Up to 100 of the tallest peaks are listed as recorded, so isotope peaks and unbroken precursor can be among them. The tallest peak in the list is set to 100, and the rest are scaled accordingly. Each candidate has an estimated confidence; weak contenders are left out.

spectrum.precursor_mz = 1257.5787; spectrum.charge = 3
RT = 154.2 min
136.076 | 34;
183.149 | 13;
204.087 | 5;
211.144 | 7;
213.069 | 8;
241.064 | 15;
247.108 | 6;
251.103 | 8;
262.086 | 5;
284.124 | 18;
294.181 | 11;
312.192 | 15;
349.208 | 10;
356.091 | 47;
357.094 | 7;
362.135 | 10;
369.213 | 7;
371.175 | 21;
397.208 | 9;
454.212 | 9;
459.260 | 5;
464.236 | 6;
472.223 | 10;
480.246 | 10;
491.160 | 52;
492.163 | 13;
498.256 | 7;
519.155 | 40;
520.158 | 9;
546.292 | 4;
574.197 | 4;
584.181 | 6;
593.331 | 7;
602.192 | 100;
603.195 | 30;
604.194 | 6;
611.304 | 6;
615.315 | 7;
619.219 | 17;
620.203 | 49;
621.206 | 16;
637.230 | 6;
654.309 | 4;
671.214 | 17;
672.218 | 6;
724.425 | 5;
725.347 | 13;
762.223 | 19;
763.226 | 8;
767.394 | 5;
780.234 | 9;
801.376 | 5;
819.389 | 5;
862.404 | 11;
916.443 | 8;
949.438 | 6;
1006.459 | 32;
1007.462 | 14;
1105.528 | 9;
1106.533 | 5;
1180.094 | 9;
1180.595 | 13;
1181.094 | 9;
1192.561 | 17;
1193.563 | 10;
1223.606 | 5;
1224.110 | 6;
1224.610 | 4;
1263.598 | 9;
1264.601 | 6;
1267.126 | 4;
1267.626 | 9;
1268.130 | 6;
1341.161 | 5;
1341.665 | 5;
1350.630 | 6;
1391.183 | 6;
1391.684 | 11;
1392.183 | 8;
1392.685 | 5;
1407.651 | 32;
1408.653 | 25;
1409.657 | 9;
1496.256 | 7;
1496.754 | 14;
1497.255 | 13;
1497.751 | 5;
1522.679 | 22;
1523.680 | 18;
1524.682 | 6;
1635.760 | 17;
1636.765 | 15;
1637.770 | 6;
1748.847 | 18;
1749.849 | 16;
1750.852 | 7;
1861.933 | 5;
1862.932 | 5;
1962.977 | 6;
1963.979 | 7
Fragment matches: b5-H2O 602.192, a4 491.160, b5 620.203, b3 356.091, b4 519.155, imm(Y) 136.076, y9 1006.459, y14 1407.651, b5-H2O isotope 603.195, y14 isotope 1408.653, y15 1522.679, internal C(cam)PI 371.175, b6-H2O 762.223, y15 isotope 1523.680, internal PAD 284.124, y17 1748.847, y11 1192.561, y16 1635.760, b5 isotope 621.206, y17 isotope 1749.849, y16 isotope 1636.765, internal PIT 312.192, b2 241.064, y9 isotope 1007.462, y29++ isotope 1496.754, y6 725.347, internal PI-CO 183.149, y23++ isotope 1180.595, a4 isotope 492.163, y29++ 2nd isotope 1497.255, y7 862.404, internal PIT-H2O 294.181, y27++ isotope 1391.684, y3 349.208, y11 isotope 1193.563, internal TC(cam)PI 472.223, y14 2nd isotope 1409.657, b6 780.234, y10 1105.528, y23++ 2nd isotope 1181.094, y12 1263.598, internal PADI 397.208, y23++ 1180.094, b4 isotope 520.158, y25++ isotope 1267.626, b6-H2O isotope 763.226, a2 213.069, y27++ 2nd isotope 1392.183, y17 2nd isotope 1750.852, internal PADIT 498.256, b3 isotope 357.094, y29++ 1496.256, internal PI 211.144, y19 isotope 1963.979, y13 1350.630, y4 464.236, y24++ isotope 1224.110, y15 2nd isotope 1524.682, b5-H2O 2nd isotope 604.194, internal PDYTC(cam) 637.230, y25++ 2nd isotope 1268.130, y8 949.438, y16 2nd isotope 1637.770, y12 isotope 1264.601, y27++ 1391.183, y19 1962.977, y5 611.304, y29++ 3rd isotope 1497.751, y24++ 1223.606, y10 isotope 1106.533, internal PITF 459.260, y18 isotope 1862.932, y18 1861.933, internal TC(cam) 262.086, y27++ 3rd isotope 1392.685, y25++ 1267.126, y24++ 2nd isotope 1224.610, internal PITFS 546.292
Possible peptides:
#1 C(pyrocam)PDYTC(cam)PITFSSPADITILLDGSASVGSHNFDTTK (75%)
#2 other (25%)
Observed mass: 3769.714 Da

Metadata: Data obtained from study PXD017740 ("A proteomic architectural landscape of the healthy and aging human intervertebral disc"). Biological source: Homo sapiens. Recorded for this sample: material: intervertebral disc; extract: 4M guanidine hydrochloride extract, tryptic peptides; fraction: high pH reversed-phase fraction 2. The enzyme used for digestion was trypsin. Measured on Orbitrap Fusion Lumos (HCD).